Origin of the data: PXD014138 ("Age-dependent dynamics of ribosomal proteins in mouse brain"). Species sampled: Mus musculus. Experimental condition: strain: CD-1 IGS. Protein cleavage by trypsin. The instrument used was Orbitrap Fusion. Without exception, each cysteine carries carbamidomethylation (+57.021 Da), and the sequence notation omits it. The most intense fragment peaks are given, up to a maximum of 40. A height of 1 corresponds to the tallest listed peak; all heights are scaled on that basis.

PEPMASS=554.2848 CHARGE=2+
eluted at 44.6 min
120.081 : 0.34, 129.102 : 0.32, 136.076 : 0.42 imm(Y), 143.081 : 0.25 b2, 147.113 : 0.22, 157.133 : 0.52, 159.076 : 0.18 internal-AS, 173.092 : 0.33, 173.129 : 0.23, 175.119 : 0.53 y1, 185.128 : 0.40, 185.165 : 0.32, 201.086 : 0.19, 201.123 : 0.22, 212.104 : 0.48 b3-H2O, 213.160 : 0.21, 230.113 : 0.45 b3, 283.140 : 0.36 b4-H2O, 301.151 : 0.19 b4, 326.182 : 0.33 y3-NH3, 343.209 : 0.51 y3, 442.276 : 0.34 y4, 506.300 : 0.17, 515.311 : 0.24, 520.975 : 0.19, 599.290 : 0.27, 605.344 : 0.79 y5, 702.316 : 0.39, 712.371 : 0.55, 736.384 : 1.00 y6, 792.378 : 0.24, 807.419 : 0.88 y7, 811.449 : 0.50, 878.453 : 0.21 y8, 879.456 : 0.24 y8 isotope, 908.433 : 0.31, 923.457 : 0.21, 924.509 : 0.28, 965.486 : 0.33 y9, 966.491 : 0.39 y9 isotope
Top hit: AASAAMYVPAR [99%]
PTMs: none
Calculated monoisotopic mass: 1106.5543 Da
Share of listed intensity explained: 54%
Source protein: SH3 and multiple ankyrin repeat domains protein 1 (Shank1, D3YZU1)
Location: 1099-1109
Organism: Mus musculus
Residues whose order the peaks leave open: P9-A10